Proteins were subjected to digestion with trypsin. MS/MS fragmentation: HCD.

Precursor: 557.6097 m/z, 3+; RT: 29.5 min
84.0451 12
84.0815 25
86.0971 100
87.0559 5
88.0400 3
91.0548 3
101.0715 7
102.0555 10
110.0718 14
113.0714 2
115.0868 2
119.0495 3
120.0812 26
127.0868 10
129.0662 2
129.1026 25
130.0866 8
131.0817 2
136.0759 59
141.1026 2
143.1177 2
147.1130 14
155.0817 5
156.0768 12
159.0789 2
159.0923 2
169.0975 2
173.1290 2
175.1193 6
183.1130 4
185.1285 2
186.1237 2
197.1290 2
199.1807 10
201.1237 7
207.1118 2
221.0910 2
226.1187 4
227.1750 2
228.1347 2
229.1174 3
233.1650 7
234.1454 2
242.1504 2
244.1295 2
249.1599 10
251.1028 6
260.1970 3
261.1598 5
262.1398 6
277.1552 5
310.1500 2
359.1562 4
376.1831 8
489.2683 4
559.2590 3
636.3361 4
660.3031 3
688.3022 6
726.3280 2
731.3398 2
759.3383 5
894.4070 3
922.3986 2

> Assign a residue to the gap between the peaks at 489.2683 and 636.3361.
It works out to 147.0678, which fits phenylalanine (F) (residue mass 147.0684).

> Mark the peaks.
{"immonium E-H2O": 84.05, "immonium K-NH3": 84.08, "immonium L/I": 86.10, "immonium N": 87.06, "immonium D": 88.04, "immonium E": 102.06, "immonium F": 120.08, "y_1-H2O": 129.10, "y_1-NH3": 130.09, "immonium Y": 136.08, "y_1": 147.11, "internal-IN": 228.13, "internal-LF-CO": 233.17, "y_2-H2O": 244.13, "internal-YL-CO": 249.16, "internal-LF": 261.16, "y_2": 262.14, "internal-YL": 277.16, "y_3-NH3": 359.16, "y_3": 376.18, "y_4": 489.27, "b_5": 559.26, "y_5": 636.34, "a_6": 660.30, "b_6": 688.30, "a_7": 731.34, "b_7": 759.34, "a_8": 894.41, "b_8": 922.40}

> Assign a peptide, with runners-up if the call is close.
SSRNNEAYLFINDK
Match confidence: 99%

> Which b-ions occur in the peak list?
b5, b6, b7 and b8.